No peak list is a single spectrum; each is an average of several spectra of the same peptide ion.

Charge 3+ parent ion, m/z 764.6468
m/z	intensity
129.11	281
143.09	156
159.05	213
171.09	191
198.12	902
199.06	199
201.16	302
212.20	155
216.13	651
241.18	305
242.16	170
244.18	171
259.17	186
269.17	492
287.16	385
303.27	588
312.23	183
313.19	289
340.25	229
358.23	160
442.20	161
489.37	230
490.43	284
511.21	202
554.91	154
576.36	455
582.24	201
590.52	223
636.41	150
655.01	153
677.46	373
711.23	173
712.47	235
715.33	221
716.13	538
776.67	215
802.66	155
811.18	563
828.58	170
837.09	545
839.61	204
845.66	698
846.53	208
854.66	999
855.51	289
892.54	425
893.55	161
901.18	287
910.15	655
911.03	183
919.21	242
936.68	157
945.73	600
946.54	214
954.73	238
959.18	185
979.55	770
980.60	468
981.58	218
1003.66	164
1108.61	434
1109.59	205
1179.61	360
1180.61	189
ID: AGSAAESS[+79.9663]ENEAESQSTSADRK 0.70 or AGSAAES[+79.9663]SENEAESQSTSADRK 0.25
Positional isomers that this scan does not fully resolve.
Fragment matches (top candidate): 854.66 is y16-H3PO4++, 198.12 is b3-H2O, 979.55 is y9, 216.13 is b3, 303.27 is y2, 811.18 is y15-H3PO4++, 269.17 is b4-H2O, 980.60 is y9 M+1, 576.36 is y5, 1108.61 is y10, 892.54 is y8, 287.16 is b4, 677.46 is y6, 1179.61 is y11, 490.43 is y9++, 129.11 is b2, 919.21 is y17-H3PO4++, 954.73 is y18-H3PO4++, 489.37 is y4, 340.25 is b5-H2O, 590.52 is y11++, 776.67 is y14++, 1109.59 is y10 M+1, 1180.61 is y11 M+1, 259.17 is a4, 1003.66 is y18++, 893.55 is y8 M+1, 358.23 is b5, 554.91 is y10++, 655.01 is y12++

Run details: Derived from Zea mays. The experiment used HCD for fragmentation. The fragment scans are low resolution (about ±0.5 m/z).